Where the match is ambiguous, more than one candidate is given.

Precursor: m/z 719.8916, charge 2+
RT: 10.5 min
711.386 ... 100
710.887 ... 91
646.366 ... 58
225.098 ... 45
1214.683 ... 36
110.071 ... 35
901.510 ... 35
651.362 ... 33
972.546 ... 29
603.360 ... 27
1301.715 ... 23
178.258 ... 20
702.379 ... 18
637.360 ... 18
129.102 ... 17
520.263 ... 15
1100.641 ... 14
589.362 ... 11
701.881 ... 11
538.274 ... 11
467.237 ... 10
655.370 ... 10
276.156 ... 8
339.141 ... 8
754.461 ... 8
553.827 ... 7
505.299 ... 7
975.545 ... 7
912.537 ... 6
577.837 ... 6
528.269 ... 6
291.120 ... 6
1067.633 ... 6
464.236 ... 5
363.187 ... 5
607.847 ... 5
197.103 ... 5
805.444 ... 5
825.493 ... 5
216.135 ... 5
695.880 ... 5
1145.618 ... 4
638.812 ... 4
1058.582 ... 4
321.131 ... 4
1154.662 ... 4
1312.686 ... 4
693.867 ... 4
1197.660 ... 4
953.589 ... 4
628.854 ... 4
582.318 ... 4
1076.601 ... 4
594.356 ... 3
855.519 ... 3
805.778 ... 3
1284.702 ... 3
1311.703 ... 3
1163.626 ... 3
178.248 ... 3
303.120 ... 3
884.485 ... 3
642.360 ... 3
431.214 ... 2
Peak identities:
276.16 → y2+ +KE
363.19 → y3+ +S
464.24 → y4+ +T
901.51 → y8+
972.55 → y9+ +A
1100.64 → y10+ +K
1214.68 → y11+ +N
607.85 → y11++
1301.72 → y12+ +S
651.36 → y12++
225.10 → b2+ +HS
339.14 → b3+ +N
467.24 → b4+ +K
538.27 → b5+ +A
975.55 → b9+
1076.60 → b10+ +T
1163.63 → b11+ +S
582.32 → b11++
646.37 → b12++ +K
884.49 → y8-NH3+
1197.66 → y11-NH3+
1284.70 → y12-NH3+
642.36 → y12-H2O++
321.13 → b3-H2O+
520.26 → b5-H2O+
1058.58 → b10-H2O+
1145.62 → b11-H2O+
637.36 → b12-H2O++
197.10 → a2+
710.89 → p-H2O++
216.14 → int. SK
110.07 → imm H
711.39 → p-H2O++ isotope
Leading candidate: HSNKAPRALTSKE (prob. 99%)
Modified residues: none
Chemical formula: C60H103N21O20
Error: -0.1 ppm
Intensity explained: 74%
Cleavages seen: 9 of 12
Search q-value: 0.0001
Protein match: Nucleolar GTP-binding protein 2 (GNL2, Q13823)
Location: 669-681
Species: Homo sapiens
Measured neutral mass: 1437.769 Da
Stretches of unproven order: P6-L9

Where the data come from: In terms of species, the sample is from Homo sapiens. Sample conditions: material: cell lysate affinity pull-down; extract: anti-HA pull-down. Enzyme used for proteolysis: Glu-C. MS instrument: Orbitrap Fusion Lumos | fragmentation: HCD.